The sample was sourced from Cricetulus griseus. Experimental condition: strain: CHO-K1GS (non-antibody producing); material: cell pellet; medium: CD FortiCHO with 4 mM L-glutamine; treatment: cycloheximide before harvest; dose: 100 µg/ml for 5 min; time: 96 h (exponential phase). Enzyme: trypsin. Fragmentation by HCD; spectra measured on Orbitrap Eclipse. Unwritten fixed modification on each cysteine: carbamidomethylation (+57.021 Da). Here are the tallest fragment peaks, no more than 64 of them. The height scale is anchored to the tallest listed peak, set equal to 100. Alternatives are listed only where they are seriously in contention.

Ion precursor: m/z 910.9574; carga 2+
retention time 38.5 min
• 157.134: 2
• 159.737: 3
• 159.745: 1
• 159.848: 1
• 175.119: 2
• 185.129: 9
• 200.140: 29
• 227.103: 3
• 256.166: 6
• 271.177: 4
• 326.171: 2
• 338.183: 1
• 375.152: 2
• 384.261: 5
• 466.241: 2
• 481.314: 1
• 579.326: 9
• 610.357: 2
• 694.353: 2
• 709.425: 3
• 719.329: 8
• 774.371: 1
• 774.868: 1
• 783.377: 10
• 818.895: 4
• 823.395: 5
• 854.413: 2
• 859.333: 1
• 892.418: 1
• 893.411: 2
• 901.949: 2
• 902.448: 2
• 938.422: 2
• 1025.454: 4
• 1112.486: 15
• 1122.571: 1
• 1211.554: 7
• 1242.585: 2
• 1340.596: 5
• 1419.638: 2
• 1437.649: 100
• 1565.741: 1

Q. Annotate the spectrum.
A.
175.119  y(1)
338.183  y(2)
466.241  y(3)
579.326  y(4)
694.353  y(5)
823.395  y(6)
938.422  y(7)
1025.454  y(8)
1112.486  y(9)
1211.554  y(10)
1340.596  y(11)
1437.649  y(12)
719.329  y(12)^2
1565.741  y(13)
783.377  y(13)^2
818.895  y(14)^2
854.413  y(15)^2
185.129  b(2)
256.166  b(3)
384.261  b(4)
481.314  b(5)
610.357  b(6)
709.425  b(7)
1242.585  b(12)
1419.638  y(12)-H2O
774.371  y(13)-H2O^2
774.868  y(13)-NH3^2
157.134  a(2)
901.949  p-H2O^2
902.448  p-NH3^2
200.140  internal AK
227.103  internal PE
271.177  internal AAK
326.171  internal PEV

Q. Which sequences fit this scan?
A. LAAKPEVSSDEDIQYR [0.99]